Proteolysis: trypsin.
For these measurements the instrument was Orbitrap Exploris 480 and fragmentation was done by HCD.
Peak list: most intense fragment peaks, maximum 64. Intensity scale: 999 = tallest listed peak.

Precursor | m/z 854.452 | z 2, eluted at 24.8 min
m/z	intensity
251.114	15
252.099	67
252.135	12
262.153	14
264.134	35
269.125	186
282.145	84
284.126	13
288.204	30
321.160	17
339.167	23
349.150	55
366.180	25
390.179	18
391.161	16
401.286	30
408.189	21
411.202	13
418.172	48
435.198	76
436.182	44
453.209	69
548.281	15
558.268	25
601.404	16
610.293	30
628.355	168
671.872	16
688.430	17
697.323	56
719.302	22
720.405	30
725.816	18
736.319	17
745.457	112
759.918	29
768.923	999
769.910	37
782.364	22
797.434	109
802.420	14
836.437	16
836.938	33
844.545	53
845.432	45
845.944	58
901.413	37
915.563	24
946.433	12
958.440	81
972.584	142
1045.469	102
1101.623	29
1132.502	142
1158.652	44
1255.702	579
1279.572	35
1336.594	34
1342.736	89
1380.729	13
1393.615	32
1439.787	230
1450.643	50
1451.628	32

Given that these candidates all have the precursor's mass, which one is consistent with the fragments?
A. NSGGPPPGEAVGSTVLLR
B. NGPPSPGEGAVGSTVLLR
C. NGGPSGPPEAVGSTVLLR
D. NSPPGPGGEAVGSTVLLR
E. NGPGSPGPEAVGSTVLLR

Answer: B (NGPPSPGEGAVGSTVLLR). b and y ions matched to peaks: 8 for A, 19 for B, 8 for C, 12 for D and 11 for E.

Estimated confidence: confident, 99%
Marked peaks:
251.114 b3-H2O
252.099 b3-NH3
252.135 internal-GPP
264.134 internal-PPS-H2O
269.125 b3
282.145 internal-PPS
284.126 internal-PGE
288.204 y2
339.167 internal-GPPS
349.150 b4-NH3
366.180 b4
401.286 y3
435.198 b5-H2O
436.182 b5-NH3
453.209 b5
601.404 y5
628.355 y13++
671.872 y14++
688.430 y6
719.302 b8-NH3
745.457 y7
759.918 y16-H2O++
768.923 y16++
797.434 y17++
845.944 parent-NH3++
915.563 y9
946.433 b11-NH3
972.584 y10
1101.623 y11
1158.652 y12
1255.702 y13
1342.736 y14
1439.787 y15
Probable co-eluting peptide: GSLGGGFSSGGFSGGSFSR/2 at m/z 854.39, with y2 262.153, y6 610.293, y7 697.323, y9 901.413, y10 958.440, y11 1045.469, y12 1132.502, y13 1279.572, y14 1336.594, y15 1393.615, y16 1450.643